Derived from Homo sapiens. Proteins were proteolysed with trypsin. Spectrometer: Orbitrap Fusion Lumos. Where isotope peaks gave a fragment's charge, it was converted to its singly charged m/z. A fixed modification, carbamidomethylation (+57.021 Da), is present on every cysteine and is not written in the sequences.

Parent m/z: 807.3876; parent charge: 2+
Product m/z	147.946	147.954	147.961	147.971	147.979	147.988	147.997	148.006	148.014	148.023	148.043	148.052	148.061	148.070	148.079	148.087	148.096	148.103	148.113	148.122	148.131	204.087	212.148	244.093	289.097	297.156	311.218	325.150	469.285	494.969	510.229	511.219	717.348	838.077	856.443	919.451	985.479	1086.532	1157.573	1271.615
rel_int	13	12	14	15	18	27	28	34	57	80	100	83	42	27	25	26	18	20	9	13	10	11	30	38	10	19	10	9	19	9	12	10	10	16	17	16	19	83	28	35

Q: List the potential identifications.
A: ENVNATENCISAVGK[Label:13C(6)15N(2)] [0.99]

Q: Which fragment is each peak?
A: y2 +GK[Label:13C(6)15N(2)] (212.148), y3 +V (311.218), y5 +SA (469.285), y8 +NCI (856.443), y9 +E (985.479), y10 +T (1086.532), y11 +A (1157.573), y12 +N (1271.615), b2 +EN (244.093), b3-H2O (325.150), b5-H2O (510.229), b5-NH3 (511.219)